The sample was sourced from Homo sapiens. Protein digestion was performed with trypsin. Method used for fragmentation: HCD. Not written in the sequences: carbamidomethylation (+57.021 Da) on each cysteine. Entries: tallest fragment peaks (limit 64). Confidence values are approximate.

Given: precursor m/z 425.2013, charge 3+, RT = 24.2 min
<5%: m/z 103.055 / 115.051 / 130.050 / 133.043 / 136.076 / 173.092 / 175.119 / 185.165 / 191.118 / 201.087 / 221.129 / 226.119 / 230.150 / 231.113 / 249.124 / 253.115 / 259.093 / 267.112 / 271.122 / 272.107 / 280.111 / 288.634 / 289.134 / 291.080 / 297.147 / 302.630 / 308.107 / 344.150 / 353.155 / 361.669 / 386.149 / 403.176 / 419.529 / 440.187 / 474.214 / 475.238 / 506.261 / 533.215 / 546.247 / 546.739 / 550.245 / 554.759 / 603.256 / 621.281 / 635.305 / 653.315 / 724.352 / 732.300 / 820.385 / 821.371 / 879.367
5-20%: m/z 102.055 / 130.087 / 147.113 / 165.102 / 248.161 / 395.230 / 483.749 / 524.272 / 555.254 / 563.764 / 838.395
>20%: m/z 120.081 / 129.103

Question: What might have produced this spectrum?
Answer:
- FCKNAEEFTK | 99%

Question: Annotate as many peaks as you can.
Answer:
102.06	immonium E
120.08	immonium F
129.10	y1-H2O
130.09	y1-NH3
133.04	immonium C(cam)
147.11	y1
173.09	int. AE-CO
201.09	int. AE
221.13	int. FT-CO
230.15	y2-H2O
231.11	int. FT-H2O
248.16	y2
249.12	int. FT
259.09	int. EE
267.11	b4-NH3²⁺
280.11	a2
289.13	int. CK
302.63	b5-NH3²⁺
308.11	b2
395.23	y3
403.18	int. CKN
419.53	prec-NH3³⁺
440.19	b7²⁺
474.21	int. CKNA
475.24	y8-NH3²⁺
483.75	y8²⁺
506.26	y4-H2O
524.27	y4
533.22	b4-NH3
550.25	b4
554.76	y9-H2O²⁺
555.25	y9-NH3²⁺
563.76	y9²⁺
621.28	b5
635.31	y5-H2O
653.32	y5
724.35	y6
820.39	y7-H2O
821.37	y7-NH3
838.40	y7
879.37	b7

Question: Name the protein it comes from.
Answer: Ubiquitin-conjugating enzyme E2 L3 (UBE2L3, P68036), residues 136 to 145 (shared; other genes: 1).